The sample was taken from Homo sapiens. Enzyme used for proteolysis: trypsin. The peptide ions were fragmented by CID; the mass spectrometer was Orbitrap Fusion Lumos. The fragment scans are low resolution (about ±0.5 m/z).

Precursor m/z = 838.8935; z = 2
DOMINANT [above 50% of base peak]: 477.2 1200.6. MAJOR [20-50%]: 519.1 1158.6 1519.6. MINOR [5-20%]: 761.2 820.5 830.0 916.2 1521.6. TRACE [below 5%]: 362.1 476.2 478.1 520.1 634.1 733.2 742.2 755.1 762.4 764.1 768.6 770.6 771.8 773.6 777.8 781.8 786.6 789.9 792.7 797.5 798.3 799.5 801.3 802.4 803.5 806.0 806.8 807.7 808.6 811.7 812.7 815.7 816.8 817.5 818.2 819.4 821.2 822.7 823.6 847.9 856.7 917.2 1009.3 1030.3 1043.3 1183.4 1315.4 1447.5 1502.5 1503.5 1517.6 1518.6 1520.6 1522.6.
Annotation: 519.1 -> y4, 634.1 -> y5 +D, 916.2 -> y8 +PGQ, 1200.6 -> y11 +P(ox)GN, 362.1 -> b1 +(tmtpro)-G, 477.2 -> b2 +D, 761.2 -> b5 +P(ox)GN, 1043.3 -> b8 +PGQ, 1158.6 -> b9 +D, 1502.5 -> b12 +SQE, 1183.4 -> y11-NH3, 830.0 -> precursor-H2O(2+), 478.1 -> b2 isotope, 520.1 -> y4 isotope, 917.2 -> y8 isotope, 1503.5 -> b12 isotope
Top candidate: (tmtpro)-GDP(ox)GNPGQDSQER
P(correct): 75%
Measured neutral mass: 1675.772 Da